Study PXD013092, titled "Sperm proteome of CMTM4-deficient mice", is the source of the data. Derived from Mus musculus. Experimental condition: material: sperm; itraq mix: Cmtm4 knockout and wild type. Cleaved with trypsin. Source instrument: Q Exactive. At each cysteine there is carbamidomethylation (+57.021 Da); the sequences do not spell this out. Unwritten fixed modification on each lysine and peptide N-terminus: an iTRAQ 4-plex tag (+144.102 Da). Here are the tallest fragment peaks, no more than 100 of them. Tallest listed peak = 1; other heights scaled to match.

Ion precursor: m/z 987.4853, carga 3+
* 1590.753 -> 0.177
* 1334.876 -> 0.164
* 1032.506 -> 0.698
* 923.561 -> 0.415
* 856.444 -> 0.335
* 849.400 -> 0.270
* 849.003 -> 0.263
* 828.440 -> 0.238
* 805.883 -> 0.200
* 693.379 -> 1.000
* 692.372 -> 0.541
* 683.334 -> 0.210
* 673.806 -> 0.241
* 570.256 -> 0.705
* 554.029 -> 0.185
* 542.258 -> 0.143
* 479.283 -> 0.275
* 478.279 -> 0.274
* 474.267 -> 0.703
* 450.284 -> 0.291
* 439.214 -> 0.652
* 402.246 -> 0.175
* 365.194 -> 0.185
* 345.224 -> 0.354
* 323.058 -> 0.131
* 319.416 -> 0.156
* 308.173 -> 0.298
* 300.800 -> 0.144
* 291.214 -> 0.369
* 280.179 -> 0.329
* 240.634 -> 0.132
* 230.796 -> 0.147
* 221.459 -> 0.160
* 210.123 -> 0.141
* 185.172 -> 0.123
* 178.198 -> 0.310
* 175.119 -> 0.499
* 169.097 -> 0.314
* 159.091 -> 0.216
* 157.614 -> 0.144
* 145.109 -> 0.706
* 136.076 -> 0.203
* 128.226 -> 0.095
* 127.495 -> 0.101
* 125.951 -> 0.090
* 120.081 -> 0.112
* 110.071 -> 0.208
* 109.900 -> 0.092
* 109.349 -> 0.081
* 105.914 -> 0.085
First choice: YMMIVDPAISSAGPAGSYRPYDEGLR
Probability: 0.90
Mods: only the fixed ones | Calculated mass: 2959.4330 Da | Precursor mass error: +0.4 ppm | Bonds covered: 9 of 25 | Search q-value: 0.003 | Neutral mass: 2959.434 Da
Annotation: imm Y = 136.076 | intact tag = 145.109 | y1 = 175.119 | a1 = 280.179 | b1 = 308.173 | y3 = 345.224 | b2 = 439.214 | y4 = 474.267 | a3 = 542.258 | b3 = 570.256 | b4 = 683.334 | y7 = 849.400 | y20^2 = 1032.506 | y15-H2O = 1590.753